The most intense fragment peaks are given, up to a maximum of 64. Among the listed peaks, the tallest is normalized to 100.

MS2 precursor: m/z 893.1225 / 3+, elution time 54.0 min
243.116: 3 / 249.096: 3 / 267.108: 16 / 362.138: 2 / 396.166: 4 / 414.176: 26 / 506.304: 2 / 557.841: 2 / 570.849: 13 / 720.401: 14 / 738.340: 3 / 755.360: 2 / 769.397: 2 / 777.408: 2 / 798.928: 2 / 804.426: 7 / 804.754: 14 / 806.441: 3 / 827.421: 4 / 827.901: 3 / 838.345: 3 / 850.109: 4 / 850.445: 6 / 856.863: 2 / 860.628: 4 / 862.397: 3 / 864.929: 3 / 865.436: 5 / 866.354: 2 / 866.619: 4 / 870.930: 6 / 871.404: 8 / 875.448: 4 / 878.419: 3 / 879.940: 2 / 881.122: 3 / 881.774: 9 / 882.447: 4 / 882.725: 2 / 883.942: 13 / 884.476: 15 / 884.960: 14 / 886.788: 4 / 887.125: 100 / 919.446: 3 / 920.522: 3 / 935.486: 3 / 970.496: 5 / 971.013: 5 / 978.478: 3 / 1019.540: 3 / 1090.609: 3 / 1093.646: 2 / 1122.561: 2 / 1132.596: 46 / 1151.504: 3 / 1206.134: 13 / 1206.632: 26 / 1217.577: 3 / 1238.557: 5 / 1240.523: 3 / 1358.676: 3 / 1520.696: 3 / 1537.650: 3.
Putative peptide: EHFPNLAQWDSPDPLRPLEFLR
Conf.: 0.60
Other contenders: none in contention
Assignments:
249.10 b2-H2O
267.11 b2
396.17 b3-H2O
414.18 b3
570.85 y9++
720.40 y12++
769.40 y13-NH3++
804.43 y20+++
804.75 y20+++ M+1
850.11 y21+++
850.45 y21+++ M+1
887.13 p-H2O+++
919.45 b8-H2O
970.50 y16++
1132.60 y19++
1206.13 y20++
1206.63 y20++ M+1
1238.56 b10
1537.65 b13

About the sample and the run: Sample details: run type: standard. The fragments were produced by HCD. These are synthetic peptides, not a digest.